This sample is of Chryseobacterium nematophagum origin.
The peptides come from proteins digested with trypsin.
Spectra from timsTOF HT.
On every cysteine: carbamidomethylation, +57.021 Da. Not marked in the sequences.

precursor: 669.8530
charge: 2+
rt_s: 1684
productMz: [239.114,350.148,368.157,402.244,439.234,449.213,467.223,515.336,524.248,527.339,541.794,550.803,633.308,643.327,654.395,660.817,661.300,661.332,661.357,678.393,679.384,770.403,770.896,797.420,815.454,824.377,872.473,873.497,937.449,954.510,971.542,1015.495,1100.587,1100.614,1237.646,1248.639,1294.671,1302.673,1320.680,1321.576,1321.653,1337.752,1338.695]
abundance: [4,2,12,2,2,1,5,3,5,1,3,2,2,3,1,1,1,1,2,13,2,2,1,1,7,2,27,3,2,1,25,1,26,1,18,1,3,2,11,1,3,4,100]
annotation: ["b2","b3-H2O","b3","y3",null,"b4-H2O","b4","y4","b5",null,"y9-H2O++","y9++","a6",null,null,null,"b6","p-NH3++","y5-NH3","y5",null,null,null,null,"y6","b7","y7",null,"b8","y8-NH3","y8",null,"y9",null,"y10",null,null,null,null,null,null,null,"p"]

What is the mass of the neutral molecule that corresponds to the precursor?
Taking the proton mass 1.00728 off the m/z and then multiplying by 2 gives 1337.691 Da.

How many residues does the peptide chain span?
The peptide has 11 residues.

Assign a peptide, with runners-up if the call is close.
THEVGHYLNLR (99%)

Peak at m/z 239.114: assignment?
m/z 239.114 is due to b2, that is, the first 2 residues (TH), charge 1+.

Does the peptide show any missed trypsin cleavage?
It has none.

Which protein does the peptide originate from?
Zinc metalloprotease (D1632_04510, A0A3M7LD45), residues 238 to 248; it is shared, with other genes numbering 1.

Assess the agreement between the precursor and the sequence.
Calculated m/z 669.8493 implies an error of +5.5 ppm.